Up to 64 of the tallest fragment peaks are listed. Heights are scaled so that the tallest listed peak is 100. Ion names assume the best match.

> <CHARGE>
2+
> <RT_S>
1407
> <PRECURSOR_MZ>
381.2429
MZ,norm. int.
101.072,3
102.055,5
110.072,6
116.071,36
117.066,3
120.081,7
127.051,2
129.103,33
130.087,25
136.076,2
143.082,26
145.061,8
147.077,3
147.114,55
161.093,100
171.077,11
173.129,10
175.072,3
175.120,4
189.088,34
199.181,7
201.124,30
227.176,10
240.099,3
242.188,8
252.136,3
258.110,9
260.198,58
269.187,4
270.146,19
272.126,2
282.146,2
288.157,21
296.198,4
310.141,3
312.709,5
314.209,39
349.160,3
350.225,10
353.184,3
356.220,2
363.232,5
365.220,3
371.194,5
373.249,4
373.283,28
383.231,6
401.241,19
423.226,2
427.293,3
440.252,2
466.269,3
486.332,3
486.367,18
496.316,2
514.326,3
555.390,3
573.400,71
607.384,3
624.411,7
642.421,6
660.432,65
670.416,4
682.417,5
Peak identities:
* 147.114 = y1
* 260.198 = y2
* 373.283 = y3
* 486.367 = y4
* 573.400 = y5
* 660.432 = y6
* 189.088 = b2
* 129.103 = y1-H2O
* 130.087 = y1-NH3
* 242.188 = y2-H2O
* 555.390 = y5-H2O
* 642.421 = y6-H2O
* 171.077 = b2-H2O
* 258.110 = b3-H2O
* 371.194 = b4-H2O
* 161.093 = a2
* 147.077 = internal SS-CO
* 173.129 = internal SL-CO
* 175.072 = internal SS
* 199.181 = internal LL-CO
* 201.124 = internal SL
* 227.176 = internal LL
* 270.146 = internal SSL-H2O
* 288.157 = internal SSL
* 296.198 = internal SLL-H2O
* 314.209 = internal SLL
* 401.241 = internal SSLL
* 427.293 = internal SLLL
Match: TSSLLLK (prob. 0.99)
Modifications: none
Chemical formula: C34H64N8O11
Explained intensity: 78%
Cleavages seen: 6 of 6
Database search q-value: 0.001
Observed mass: 760.471 Da
Order not shown by the fragments: none

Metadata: This one is from Mus musculus. Sample conditions: material: blood plasma. The proteins were cleaved with trypsin. The technique used to fragment the peptides was HCD.